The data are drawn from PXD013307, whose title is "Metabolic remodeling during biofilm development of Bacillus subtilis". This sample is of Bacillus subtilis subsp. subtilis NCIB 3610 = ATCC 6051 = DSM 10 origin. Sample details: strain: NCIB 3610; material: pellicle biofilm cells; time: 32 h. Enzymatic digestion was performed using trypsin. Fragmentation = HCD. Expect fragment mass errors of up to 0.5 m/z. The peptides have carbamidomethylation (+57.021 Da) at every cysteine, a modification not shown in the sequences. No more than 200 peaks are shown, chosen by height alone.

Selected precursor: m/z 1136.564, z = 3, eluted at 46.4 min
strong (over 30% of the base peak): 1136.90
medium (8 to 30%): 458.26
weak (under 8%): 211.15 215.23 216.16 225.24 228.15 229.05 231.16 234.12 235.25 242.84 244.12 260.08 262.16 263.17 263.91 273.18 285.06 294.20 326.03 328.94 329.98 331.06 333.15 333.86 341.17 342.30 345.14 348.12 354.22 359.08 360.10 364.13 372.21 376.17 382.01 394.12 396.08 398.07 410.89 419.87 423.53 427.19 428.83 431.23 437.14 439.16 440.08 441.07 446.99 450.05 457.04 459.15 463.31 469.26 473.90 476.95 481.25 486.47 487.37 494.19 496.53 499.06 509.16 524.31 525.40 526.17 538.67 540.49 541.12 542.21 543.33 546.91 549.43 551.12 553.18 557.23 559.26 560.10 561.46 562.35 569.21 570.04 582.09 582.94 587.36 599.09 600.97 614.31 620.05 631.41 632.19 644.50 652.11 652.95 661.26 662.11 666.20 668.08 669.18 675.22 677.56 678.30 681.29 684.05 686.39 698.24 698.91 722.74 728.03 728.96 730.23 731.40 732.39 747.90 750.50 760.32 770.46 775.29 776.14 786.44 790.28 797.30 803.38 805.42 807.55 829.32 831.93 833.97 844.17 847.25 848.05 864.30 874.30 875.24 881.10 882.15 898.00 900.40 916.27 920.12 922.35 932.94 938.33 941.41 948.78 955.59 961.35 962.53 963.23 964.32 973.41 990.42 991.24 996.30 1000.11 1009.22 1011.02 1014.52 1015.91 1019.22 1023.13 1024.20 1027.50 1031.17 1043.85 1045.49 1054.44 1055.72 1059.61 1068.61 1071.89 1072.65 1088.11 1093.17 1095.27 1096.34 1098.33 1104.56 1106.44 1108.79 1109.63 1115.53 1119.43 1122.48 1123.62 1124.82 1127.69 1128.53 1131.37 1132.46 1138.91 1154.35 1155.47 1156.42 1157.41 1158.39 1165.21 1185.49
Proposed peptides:
  EIEADKHDAIILNFANPDM(ox)VGHSGMVEPTIK - very likely, 90%
Mods: oxidation on M19
Formula: C148H235N39O49S2
Monoisotopic mass: 3406.6537 Da
Explained intensity: 9%
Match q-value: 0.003
Protein match: 2,3-bisphosphoglycerate-independent phosphoglycerate mutase (gpmI, P39773)
Residues: 386-416
Neutral mass: 3406.670 Da
Order taken from the database: E1-E3, A4-D8, A9-I10, I11-N16, P17-H22, G24-V26, P28-T29, I30-K31
Ions assigned: 225.24 -> b2-H2O; 260.08 -> y2; 372.21 -> b3; 458.26 -> y4; 459.15 -> y4 isotope; 538.67 -> y15+++; 587.36 -> y5; 807.55 -> y15++; 874.30 -> y8; 938.33 -> b8; 961.35 -> y9; 962.53 -> y9 isotope; 1122.48 -> b10